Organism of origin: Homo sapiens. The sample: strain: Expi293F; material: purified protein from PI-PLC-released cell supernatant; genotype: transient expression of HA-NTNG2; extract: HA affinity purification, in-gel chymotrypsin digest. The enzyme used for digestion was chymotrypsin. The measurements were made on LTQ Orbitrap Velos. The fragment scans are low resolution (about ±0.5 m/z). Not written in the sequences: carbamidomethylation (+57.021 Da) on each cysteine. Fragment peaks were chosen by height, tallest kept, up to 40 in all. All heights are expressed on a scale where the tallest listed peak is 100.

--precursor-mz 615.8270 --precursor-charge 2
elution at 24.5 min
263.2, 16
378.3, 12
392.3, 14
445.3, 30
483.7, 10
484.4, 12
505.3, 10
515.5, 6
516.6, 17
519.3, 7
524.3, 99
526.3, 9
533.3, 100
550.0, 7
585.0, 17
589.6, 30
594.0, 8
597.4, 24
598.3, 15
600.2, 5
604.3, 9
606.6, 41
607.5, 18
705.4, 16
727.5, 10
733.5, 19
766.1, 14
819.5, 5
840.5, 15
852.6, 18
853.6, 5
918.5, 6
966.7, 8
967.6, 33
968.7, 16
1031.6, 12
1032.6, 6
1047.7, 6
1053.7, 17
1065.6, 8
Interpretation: QVALNPQNTVF, 90%
PTMs: none
Calculated monoisotopic mass: 1229.6404 Da
Precursor error: -0.8 ppm
Protein match: Heat shock 70 kDa protein 1A (HSPA1A, P0DMV8)
Residues: 58-68
Species: Homo sapiens
Termini: one end was not made by the enzyme
Order taken from the database: Q1-L4, P6-T9
Annotation: 705.4 [y6], 819.5 [y7], 526.3 [b5], 966.7 [b9], 1065.6 [b10], 733.5 [b7-H2O], 1047.7 [b10-H2O], 606.6 [prec-H2O^2]